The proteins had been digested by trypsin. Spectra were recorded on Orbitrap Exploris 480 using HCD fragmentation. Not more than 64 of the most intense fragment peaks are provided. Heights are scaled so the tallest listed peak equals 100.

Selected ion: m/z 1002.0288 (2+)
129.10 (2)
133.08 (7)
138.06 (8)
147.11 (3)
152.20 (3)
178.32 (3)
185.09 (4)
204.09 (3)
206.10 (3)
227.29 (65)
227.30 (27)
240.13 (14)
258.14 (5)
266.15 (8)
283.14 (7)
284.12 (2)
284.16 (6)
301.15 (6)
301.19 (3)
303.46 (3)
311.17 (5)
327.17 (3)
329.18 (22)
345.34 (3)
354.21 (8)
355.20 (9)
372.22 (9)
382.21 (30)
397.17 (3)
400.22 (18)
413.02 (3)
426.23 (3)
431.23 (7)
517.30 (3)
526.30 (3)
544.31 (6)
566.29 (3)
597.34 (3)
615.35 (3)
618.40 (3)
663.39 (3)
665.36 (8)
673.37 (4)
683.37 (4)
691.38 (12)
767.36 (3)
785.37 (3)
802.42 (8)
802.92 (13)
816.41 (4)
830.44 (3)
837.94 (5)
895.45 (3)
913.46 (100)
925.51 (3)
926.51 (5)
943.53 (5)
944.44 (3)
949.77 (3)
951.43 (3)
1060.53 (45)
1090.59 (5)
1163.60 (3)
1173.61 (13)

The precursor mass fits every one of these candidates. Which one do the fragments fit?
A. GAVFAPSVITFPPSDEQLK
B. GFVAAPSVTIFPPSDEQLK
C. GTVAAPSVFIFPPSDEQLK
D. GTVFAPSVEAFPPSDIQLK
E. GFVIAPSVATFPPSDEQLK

C; GTVAAPSVFIFPPSDEQLK. b and y ion matches: 7 for A, 9 for B, 15 for C, 2 for D and 7 for E.

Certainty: 99%
Peak identities:
mz,ion
129.10,y1-H2O+
147.11,y1+
185.09,int. PS
240.13,b3-H2O+
258.14,b3+
266.15,int. PSV-H2O
284.16,int. PSV
301.19,a4+
311.17,b4-H2O+
327.17,int. AAPS
329.18,b4+
355.20,int. APSV
372.22,a5+
382.21,b5-H2O+
397.17,int. PPSD
400.22,b5+
431.23,int. PSVF
517.30,y4+
544.31,int. PSVFI
566.29,b7-H2O+
665.36,b8-H2O+
683.37,b8+
691.38,int. PSVFIF
802.42,y14++
802.92,y14++ isotope
816.41,y7+
830.44,b9+
837.94,y15++
895.45,y8-H2O+
913.46,y8+
925.51,b10-H2O+
943.53,b10+
1060.53,y9+
1090.59,b11+
1173.61,y10+